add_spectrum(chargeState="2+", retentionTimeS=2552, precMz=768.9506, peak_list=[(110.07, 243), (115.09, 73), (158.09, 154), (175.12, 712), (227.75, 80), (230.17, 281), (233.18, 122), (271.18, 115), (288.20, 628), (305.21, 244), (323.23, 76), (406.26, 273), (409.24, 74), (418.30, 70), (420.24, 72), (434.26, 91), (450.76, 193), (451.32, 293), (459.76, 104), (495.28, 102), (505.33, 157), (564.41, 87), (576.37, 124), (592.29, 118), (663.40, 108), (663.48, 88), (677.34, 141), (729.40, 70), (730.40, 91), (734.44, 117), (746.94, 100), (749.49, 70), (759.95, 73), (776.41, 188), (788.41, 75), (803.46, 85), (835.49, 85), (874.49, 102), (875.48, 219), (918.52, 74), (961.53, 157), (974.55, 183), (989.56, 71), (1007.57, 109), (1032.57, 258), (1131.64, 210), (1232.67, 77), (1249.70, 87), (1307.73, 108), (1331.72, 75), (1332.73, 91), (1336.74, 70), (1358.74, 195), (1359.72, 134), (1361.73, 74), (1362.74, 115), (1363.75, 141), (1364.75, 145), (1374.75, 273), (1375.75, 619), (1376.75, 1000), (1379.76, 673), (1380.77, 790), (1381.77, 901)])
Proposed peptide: (+304.21)-TVASATTAIEIR
Match confidence: 99%
Intensity explained: 31%
Backbone bonds with an ion: 9 of 11
From protein: RalBP1-associated Eps domain-containing protein 1 (REPS1, Q96D71)
Species: Homo sapiens
Fragment ions:
y1-NH3: 158.09
y1: 175.12
y2-NH3: 271.18
y2: 288.20
whole tag: 305.21
b1: 406.26
b2: 505.33
b3: 576.37
b4: 663.40
b5: 734.44
precursor-H2O++: 759.95
y7: 803.46
b6: 835.49
y8: 874.49
b7-H2O: 918.52
y9: 961.53
b8-H2O: 989.56
b8: 1007.57
y10: 1032.57
y11: 1131.64
b10: 1249.70

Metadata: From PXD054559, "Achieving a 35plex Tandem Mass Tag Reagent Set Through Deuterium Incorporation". The biological source of the sample is Homo sapiens. Cell lysis in 8 M urea/EPPS, reduction (TCEP), alkylation (iodoacetamide), chloroform-methanol precipitation, Lys-C/trypsin digestion, TMTpro/TMTproD labelling with bridge channel, pooling, Sep-Pak desalting; Orbitrap Exploris 480 / Eclipse LC-MS/MS. Conditions of this sample: material: cells. Digest: trypsin. The technique used to fragment the peptides was HCD.